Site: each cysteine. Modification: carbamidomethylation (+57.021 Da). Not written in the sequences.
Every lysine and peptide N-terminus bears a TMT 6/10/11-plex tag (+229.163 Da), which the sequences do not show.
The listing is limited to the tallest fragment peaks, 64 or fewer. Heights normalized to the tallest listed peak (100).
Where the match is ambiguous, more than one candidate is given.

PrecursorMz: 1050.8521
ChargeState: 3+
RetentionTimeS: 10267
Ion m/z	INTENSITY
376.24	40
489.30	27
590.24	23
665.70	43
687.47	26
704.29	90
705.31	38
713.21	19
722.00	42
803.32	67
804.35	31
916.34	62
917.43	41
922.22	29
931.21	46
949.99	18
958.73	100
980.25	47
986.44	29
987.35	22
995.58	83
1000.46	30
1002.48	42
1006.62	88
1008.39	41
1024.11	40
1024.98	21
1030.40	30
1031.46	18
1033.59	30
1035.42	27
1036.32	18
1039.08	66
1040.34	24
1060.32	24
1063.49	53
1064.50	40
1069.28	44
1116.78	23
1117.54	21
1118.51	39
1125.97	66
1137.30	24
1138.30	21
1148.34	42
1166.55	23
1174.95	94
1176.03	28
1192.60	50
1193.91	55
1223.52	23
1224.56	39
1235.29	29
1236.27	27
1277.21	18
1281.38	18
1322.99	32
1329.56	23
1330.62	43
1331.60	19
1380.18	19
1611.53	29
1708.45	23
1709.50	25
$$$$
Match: DSS[Phospho]QEYTDSTGIDLHEFLVNTLK
P(correct): 35%
Close rivals: DS[Phospho]SQEYTDSTGIDLHEFLVNTLK (confidence 35%); DSSQEYTDS[Phospho]TGIDLHEFLVNTLK (confidence 15%); DSSQEYTDST[Phospho]GIDLHEFLVNTLK (confidence 10%)
Too few site-determining ions to place the modification firmly.
Neutral mass: 3149.534 Da
Ions assigned (first sequence):
* 958.73 = y15^2
* 1174.95 = b19-H3PO4^2 or b18^2
* 704.29 = y4
* 995.58 = b16-H3PO4^2
* 803.32 = y5
* 916.34 = y6
* 1063.49 = y7
* 1192.60 = y8
* 980.25 = b15^2
* 722.00 = y10^2
* 1148.34 = y18^2
* 917.43 = y6 isotope
* 376.24 = y1
* 1064.50 = y7 isotope
* 705.31 = y4 isotope
* 804.35 = y5 isotope
* 1235.29 = b8
* 1236.27 = b8 isotope
* 1035.42 = b16-H2O^2
* 489.30 = y2
* 1709.50 = b13 isotope
* 1137.30 = b8-H3PO4
* 1329.56 = y9
* 590.24 = y3
* 1708.45 = b13
* 1138.30 = b8-H3PO4 isotope
* 1281.38 = b20^2
* 949.99 = y15-NH3^2 or y15-H2O^2

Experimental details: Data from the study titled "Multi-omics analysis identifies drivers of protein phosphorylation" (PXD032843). Sample: Mus musculus. Conditions of this sample: strain: Collaborative Cross strains (mixed in multiplex); material: liver; treatment: fasted 6 hours; extract: Fe-NTA phosphopeptide enrichment; multiplexed samples: male and female mice of 58 Collaborative Cross strains plus pooled reference. Proteins were cut into peptides with trypsin. Peptides were fragmented with CID. MS2 resolution: low (0.5 m/z tolerance).